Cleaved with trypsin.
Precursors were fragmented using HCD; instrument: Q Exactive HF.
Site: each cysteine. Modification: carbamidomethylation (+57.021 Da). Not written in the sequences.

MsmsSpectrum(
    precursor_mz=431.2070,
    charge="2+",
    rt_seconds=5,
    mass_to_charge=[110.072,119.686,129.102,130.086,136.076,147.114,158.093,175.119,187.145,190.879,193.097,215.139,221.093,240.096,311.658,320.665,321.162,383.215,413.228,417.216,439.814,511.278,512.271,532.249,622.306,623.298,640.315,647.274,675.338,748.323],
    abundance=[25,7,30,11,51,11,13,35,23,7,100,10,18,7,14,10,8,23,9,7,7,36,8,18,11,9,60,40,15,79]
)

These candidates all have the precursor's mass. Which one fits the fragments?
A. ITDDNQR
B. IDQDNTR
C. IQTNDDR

Result: A, ITDDNQR.

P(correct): 0.99
Ion assignments:
m/z 748.323: y6
m/z 647.274: y5
m/z 175.119: y1
m/z 187.145: a2
m/z 532.249: y4
m/z 158.093: y1-NH3
m/z 215.139: b2
m/z 417.216: y3